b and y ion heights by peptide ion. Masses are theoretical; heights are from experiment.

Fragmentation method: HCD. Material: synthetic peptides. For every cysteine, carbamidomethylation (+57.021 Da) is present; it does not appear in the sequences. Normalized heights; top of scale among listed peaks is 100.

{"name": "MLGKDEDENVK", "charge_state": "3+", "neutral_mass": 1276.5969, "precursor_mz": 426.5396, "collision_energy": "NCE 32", "Mz": [147.113, 245.132, 246.181, 360.224, 488.733, 489.267, 517.243, 573.786, 604.294, 733.336, 848.363, 976.458, 1033.480], "abundance": [36, 6, 13, 13, 28, 19, 72, 39, 21, 29, 100, 6, 13], "label": ["y1", "b2", "y2", "y3", "y8^2+", "y4", "y9^2+", "y10^2+", "y5", "y6", "y7", "y8", "y9"]}

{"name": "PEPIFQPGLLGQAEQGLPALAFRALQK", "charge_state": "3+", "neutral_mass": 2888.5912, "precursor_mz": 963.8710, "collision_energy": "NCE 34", "Mz": [147.113, 227.103, 275.171, 324.155, 437.239, 557.840, 584.308, 712.366, 762.462, 833.499, 946.583, 979.525, 1089.623, 1114.673, 1284.779, 1412.837, 1541.880, 1612.917, 1797.997], "abundance": [8, 35, 5, 12, 15, 27, 10, 28, 9, 13, 11, 8, 38, 100, 19, 8, 8, 6, 4], "label": ["y1", "b2", "y2", "b3", "b4", "y10^2+", "b5", "b6", "y6", "y7", "y8", "b9", "y21^2+", "y10", "y12", "y13", "y14", "y15", "y17"]}

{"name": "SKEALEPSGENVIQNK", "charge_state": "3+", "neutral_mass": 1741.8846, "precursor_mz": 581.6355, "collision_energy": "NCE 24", "Mz": [147.113, 173.092, 216.134, 261.156, 301.187, 345.177, 358.208, 378.200, 389.214, 416.214, 451.241, 502.298, 514.748, 529.298, 543.283, 571.770, 601.367, 607.804, 621.304, 658.341, 715.410, 741.875, 844.452, 899.447, 901.474, 988.506, 1028.490, 1085.559, 1142.532, 1241.601], "abundance": [13, 8, 9, 14, 5, 4, 5, 10, 15, 6, 5, 64, 5, 24, 100, 36, 16, 24, 16, 58, 30, 6, 8, 8, 17, 9, 6, 11, 9, 4], "label": ["y1", "b3^2+", "b2", "y2", "y5^2+", "b3", "y6^2+", "b7^2+", "y3", "b4", "y8^2+", "y4", "b10^2+", "b5", "y10^2+", "b11^2+", "y5", "y11^2+", "b12^2+", "b6", "y6", "b14^2+", "y7", "b9", "y8", "y9", "b10", "y10", "b11", "b12"]}

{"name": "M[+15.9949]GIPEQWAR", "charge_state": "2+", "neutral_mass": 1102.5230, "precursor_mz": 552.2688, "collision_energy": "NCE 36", "Mz": [175.119, 205.064, 246.156, 318.148, 393.698, 415.201, 432.235, 560.294, 689.337, 786.389, 899.473, 956.495], "abundance": [7, 22, 2, 31, 5, 3, 3, 10, 5, 100, 2, 4], "label": ["y1", "b2", "y2", "b3", "y6^2+", "b4", "y3", "y4", "y5", "y6", "y7", "y8"]}

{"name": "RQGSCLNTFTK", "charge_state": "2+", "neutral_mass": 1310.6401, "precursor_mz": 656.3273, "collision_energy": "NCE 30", "Mz": [147.113, 248.160, 395.229, 408.693, 429.220, 459.217, 496.277, 583.275, 589.251, 610.320, 702.335, 816.378, 917.426, 1064.494, 1155.546, 1165.542], "abundance": [65, 100, 35, 19, 5, 65, 23, 27, 16, 15, 37, 55, 81, 94, 6, 50], "label": ["y1", "y2", "y3", "b7^2+", "b4", "b8^2+", "y4", "b10^2+", "b5", "y5", "b6", "b7", "b8", "b9", "y10", "b10"]}

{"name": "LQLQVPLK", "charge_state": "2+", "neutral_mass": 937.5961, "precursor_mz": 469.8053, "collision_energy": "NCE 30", "Mz": [147.113, 242.150, 260.197, 355.234, 357.250, 413.263, 456.318, 483.293, 584.377, 697.461, 825.519], "abundance": [19, 63, 7, 5, 89, 5, 17, 2, 15, 100, 19], "label": ["y1", "b2", "y2", "b3", "y3", "y7^2+", "y4", "b4", "y5", "y6", "y7"]}

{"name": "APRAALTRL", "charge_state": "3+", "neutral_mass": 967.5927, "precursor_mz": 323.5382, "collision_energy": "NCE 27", "Mz": [132.102, 163.103, 169.097, 198.621, 234.140, 251.671, 288.203, 325.198, 389.251, 396.235, 400.759, 449.285, 467.272, 502.335, 573.372, 644.409], "abundance": [1, 2, 1, 3, 1, 1, 3, 4, 34, 14, 10, 100, 11, 12, 4, 6], "label": ["y1", "b3^2+", "b2", "b4^2+", "b5^2+", "y4^2+", "y2", "b3", "y3", "b4", "y7^2+", "y8^2+", "b5", "y4", "y5", "y6"]}